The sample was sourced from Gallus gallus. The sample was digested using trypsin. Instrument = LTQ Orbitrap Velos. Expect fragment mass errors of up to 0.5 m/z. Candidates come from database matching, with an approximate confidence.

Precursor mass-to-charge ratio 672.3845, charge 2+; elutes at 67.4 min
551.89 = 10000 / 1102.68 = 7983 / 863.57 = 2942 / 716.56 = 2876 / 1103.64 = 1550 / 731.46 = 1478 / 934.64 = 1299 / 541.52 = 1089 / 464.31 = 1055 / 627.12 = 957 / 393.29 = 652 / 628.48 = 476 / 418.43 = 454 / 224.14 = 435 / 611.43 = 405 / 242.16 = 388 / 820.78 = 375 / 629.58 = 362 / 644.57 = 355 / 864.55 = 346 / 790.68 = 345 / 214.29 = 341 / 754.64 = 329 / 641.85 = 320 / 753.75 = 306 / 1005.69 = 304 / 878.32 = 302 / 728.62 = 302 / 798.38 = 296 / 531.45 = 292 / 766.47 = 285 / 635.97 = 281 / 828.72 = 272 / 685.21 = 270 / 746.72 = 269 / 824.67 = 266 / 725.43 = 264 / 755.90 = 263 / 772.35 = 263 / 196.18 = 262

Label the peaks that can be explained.
418.43 = y4; 531.45 = y5 +L; 716.56 = y7 +GQ; 863.57 = y8 +F; 934.64 = y9 +A; 1005.69 = y10 +A; 1102.68 = y11 +P; 551.89 = y11++; 242.16 = b2 +QL; 628.48 = b6; 224.14 = b2-H2O; 393.29 = b4-NH3; 464.31 = b5-NH3; 611.43 = b6-NH3; 214.29 = a2; 864.55 = y8 M+1; 1103.64 = y11 M+1

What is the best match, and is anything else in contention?
QLPAAFGQLSALK (confidence 99%)

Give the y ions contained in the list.
y4, y5, y7, y8, y9, y10 and y11.

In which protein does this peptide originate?
Leucine rich repeat containing 57 (LRRC57, A0A8V0ZA54), residues 135 to 147.

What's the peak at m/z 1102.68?
Peak at m/z 1102.68, assigned y11: the last 11 residues (PAAFGQLSALK), charge 1+.

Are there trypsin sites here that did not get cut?
No.